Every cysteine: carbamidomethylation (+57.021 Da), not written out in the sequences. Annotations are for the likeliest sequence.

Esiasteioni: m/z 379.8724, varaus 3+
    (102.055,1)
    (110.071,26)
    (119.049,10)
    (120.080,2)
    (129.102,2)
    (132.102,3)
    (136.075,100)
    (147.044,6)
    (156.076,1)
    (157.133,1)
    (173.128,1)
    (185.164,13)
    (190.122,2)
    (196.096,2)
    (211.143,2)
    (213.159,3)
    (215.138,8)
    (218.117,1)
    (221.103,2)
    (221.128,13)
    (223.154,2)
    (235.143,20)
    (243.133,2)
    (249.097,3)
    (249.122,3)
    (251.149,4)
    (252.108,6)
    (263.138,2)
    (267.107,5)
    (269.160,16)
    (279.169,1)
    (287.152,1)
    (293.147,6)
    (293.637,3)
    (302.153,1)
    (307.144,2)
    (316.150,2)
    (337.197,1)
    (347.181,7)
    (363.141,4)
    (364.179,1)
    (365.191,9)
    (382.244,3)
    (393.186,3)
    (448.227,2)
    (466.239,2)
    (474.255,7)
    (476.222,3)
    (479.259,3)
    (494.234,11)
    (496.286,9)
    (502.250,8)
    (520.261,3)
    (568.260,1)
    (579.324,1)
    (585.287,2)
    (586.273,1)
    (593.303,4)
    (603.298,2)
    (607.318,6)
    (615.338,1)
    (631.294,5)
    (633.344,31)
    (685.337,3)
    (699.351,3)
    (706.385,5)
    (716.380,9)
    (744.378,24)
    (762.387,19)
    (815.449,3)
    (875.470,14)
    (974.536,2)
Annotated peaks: 132.102 (y1), 269.160 (y2), 382.244 (y3), 496.286 (y4), 633.344 (y5), 762.387 (y6), 875.470 (y7), 974.536 (y8), 263.138 (b2), 251.149 (y2-H2O), 479.259 (y4-NH3), 744.378 (y6-H2O), 235.143 (a2), 185.164 (int VL-CO), 213.159 (int VL), 215.138 (int LE-CO), 243.133 (int LE), 249.097 (int EH-H2O), 252.108 (int HN), 267.107 (int EH), 365.191 (int HNL), 494.234 (int LEHN), 502.250 (int HNLH), 102.055 (Imm-E), 110.071 (Imm-H), 136.075 (Imm-Y)
Possible peptides: {"YVLEHNLHL": "high"}
Calculated mass: 1136.5978 Da | Bond coverage: 8 of 8 | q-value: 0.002 | From protein: Mediator of RNA polymerase II transcription subunit 17 (MED17, Q9NVC6) | Location: 369-377 | Precursor neutral mass: 1136.595 Da | Order taken from the database: none

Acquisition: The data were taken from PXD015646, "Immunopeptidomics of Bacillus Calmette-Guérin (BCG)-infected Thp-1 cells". Sample conditions: organism: Homo sapiens infected with Mycobacterium bovis BCG; strain: THP-1; material: macrophage-like cells (PMA-differentiated); treatment: infection with BCG-GFP; extract: HLA class I-bound peptides (W6/32 immunoprecipitation); fraction: pooled even HPLC fractions. These peptides were analyzed without prior protease digestion. Spectra from Orbitrap Fusion Lumos.